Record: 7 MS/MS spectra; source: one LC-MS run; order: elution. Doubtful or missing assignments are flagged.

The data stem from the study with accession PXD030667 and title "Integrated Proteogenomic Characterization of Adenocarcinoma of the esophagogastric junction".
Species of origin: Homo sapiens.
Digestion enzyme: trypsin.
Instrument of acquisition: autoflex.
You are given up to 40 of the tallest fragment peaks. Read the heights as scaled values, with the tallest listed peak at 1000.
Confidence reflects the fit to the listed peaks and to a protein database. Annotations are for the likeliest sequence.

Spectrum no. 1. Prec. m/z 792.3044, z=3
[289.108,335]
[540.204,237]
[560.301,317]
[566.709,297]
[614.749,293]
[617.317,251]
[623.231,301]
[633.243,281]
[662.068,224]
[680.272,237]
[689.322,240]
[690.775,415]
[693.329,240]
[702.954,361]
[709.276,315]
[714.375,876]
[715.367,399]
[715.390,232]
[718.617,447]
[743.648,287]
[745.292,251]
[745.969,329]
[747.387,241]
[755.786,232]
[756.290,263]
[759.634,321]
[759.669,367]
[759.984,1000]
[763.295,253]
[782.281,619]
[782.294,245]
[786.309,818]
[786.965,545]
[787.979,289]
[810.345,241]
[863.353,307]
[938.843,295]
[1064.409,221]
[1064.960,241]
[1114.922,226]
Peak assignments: 560.301 (y(6)) | 617.317 (y(7)) | 714.375 (y(8)) | 633.243 (y(12)²⁺) | 690.775 (y(13)²⁺) | 763.295 (y(20)³⁺) | 623.231 (b(5)) | 1114.922 (b(20)²⁺) | 863.353 (y(9)-H2O) | 782.281 (b(13)-H3PO4²⁺) | 786.309 (precursor-H2O³⁺)
Top candidate: SYNEEKDEDHC[Carbamidomethyl]SS[Phospho]PGGTPASK, 0.75 or SYNEEKDEDHC[Carbamidomethyl]S[Phospho]SPGGTPASK, 0.10 or something else, 0.15
The doubt is over which residue is modified.

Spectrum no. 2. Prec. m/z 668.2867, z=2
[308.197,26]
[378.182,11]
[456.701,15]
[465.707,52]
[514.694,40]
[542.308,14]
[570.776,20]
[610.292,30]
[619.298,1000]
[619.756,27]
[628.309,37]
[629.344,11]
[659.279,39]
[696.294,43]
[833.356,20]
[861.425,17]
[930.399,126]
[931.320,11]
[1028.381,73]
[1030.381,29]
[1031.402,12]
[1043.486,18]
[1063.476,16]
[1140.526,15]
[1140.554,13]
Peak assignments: 931.320 (y(7)) | 1028.381 (y(8)) | 514.694 (y(8)²⁺) | 619.756 (y(10)²⁺) | 308.197 (b(3)) | 542.308 (b(5)) | 629.344 (b(6)) | 696.294 (y(6)-H3PO4) | 833.356 (y(7)-H3PO4) | 930.399 (y(8)-H3PO4) | 465.707 (y(8)-H3PO4²⁺) | 1043.486 (y(9)-H3PO4) | 570.776 (y(10)-H3PO4²⁺) | 861.425 (b(8)-H3PO4) | 1063.476 (b(10)-H3PO4) | 619.298 (precursor-H3PO4²⁺) | 659.279 (precursor-H2O²⁺)
Top candidate: PPIPHSYS[Phospho]SDR, 0.60 or PPIPHSYSS[Phospho]DR, 0.30 or PPIPHS[Phospho]YSSDR, 0.05
The doubt is over which residue is modified.
Protein's organism: Homo sapiens

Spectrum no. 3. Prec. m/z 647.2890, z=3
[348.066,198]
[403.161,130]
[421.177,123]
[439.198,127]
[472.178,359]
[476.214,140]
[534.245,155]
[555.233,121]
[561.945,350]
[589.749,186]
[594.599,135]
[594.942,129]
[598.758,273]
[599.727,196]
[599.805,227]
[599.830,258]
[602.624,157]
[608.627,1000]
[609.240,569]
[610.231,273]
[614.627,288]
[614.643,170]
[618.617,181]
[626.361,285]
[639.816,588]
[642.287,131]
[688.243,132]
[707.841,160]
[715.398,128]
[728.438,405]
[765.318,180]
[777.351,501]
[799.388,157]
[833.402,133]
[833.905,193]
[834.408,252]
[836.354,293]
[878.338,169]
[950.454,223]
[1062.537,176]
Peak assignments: 472.178 (y(4)) | 609.240 (y(5)) | 765.318 (y(7)) | 836.354 (y(8)) | 1062.537 (y(10)) | 707.841 (y(13)²⁺) | 878.338 (b(8)) | 799.388 (y(15)-NH3²⁺) | 614.627 (precursor-H3PO4³⁺)
Top candidate: S[Phospho]ASSLNHTILAGVHSNDH, 0.40 or SAS[Phospho]SLNHTILAGVHSNDH, 0.20 or SASS[Phospho]LNHTILAGVHSNDH, 0.15 or something else, 0.25
The doubt is over which residue is modified.

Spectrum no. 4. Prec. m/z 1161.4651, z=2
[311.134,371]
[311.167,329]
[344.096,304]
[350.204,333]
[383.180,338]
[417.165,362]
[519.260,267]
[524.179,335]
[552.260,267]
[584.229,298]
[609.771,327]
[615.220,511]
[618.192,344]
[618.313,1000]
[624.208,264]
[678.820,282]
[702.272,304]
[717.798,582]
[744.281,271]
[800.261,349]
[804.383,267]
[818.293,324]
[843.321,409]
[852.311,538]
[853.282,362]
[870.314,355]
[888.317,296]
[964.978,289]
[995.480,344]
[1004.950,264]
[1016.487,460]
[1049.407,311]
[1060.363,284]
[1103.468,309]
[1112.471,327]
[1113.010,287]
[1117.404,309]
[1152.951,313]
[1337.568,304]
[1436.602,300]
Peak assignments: 618.313 (y(6)) | 1016.487 (y(9)) | 1337.568 (y(12)) | 717.798 (y(13)²⁺) | 702.272 (b(7)) | 888.317 (b(9)) | 311.134 (b(3)-NH3) | 800.261 (b(8)-NH3) | 870.314 (b(9)-H2O) | 1112.471 (precursor-H3PO4²⁺) | 1152.951 (precursor-NH3²⁺)
Top candidate: AQQDDGSDAPPGS[Phospho]PDWAGDVTR, 0.60 or something else, 0.40

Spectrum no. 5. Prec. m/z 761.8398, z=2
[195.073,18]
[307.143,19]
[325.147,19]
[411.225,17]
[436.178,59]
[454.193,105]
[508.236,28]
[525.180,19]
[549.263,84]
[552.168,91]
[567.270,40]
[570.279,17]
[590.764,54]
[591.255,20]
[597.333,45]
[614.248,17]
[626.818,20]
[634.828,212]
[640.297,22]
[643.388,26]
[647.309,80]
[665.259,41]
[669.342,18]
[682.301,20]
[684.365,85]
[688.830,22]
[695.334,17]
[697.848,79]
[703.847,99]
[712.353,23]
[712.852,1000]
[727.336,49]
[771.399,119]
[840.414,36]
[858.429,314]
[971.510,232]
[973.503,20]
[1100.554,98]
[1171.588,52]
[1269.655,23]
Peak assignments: 597.333 (y(5)) | 684.365 (y(6)) | 771.399 (y(7)) | 858.429 (y(8)) | 971.510 (y(9)) | 1100.554 (y(10)) | 1171.588 (y(11)) | 634.828 (y(12)²⁺) | 552.168 (b(5)) | 840.414 (y(8)-H2O) | 669.342 (y(13)-H3PO4²⁺) | 325.147 (b(4)-H3PO4) | 454.193 (b(5)-H3PO4) | 567.270 (b(6)-H3PO4) | 590.764 (b(12)-H3PO4²⁺) | 647.309 (b(13)-H3PO4²⁺) | 712.852 (precursor-H3PO4²⁺) | 411.225 (internal-PAEL)
Top candidate: SS[Phospho]PAELSSSSQHLL, 0.90 or S[Phospho]SPAELSSSSQHLL, 0.10
The doubt is over which residue is modified.
Calculated mass: 1521.6712 Da
Protein's organism: Homo sapiens

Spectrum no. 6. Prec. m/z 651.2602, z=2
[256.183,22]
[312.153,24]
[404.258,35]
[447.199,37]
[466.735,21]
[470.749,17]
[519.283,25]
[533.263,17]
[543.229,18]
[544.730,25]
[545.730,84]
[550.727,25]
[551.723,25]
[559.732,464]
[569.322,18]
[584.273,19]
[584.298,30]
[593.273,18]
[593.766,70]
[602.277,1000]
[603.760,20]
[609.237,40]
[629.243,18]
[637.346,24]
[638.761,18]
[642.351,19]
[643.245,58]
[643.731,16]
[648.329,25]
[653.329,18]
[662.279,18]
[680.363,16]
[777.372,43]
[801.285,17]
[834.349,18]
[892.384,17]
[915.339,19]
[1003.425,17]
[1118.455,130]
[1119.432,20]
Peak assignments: 404.258 (y(3)) | 519.283 (y(4)) | 648.329 (y(5)) | 777.372 (y(6)) | 892.384 (y(7)) | 1003.425 (y(8)-H2O) | 545.730 (y(9)-H3PO4²⁺) | 312.153 (b(3)-H3PO4) | 602.277 (precursor-H3PO4²⁺)
Top candidate: LS[Phospho]EDEEDTKR, 0.95
Calculated mass: 1300.5184 Da
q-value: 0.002

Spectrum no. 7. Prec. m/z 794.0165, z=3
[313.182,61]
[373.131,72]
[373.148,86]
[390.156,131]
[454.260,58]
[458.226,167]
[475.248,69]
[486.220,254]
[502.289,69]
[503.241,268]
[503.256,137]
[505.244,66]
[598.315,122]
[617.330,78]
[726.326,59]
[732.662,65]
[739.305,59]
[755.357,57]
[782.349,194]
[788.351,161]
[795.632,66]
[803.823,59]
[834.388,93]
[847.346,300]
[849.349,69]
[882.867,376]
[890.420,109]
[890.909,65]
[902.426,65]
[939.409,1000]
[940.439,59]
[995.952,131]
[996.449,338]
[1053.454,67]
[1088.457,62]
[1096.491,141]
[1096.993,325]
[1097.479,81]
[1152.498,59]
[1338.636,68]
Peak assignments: 739.305 (y(11)²⁺) | 803.823 (y(12)²⁺) | 847.346 (y(13)²⁺) | 882.867 (y(14)²⁺) | 939.409 (y(15)²⁺) | 995.952 (y(16)²⁺) | 1096.491 (y(18)²⁺) | 390.156 (b(4)) | 503.241 (b(5)) | 313.182 (y(3)-H3PO4) | 890.420 (y(15)-H3PO4²⁺) | 373.131 (b(4)-NH3) | 486.220 (b(5)-NH3) | 598.315 (b(6)-H2O) | 475.248 (a(5)) | 788.351 (precursor-NH3³⁺) | 1096.993 (y(18)²⁺ isotope)
Top candidate: STSNILASEFFEEEKQES[Phospho]PK, 0.90
Calculated mass: 2379.0519 Da
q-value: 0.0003
Protein's organism: Homo sapiens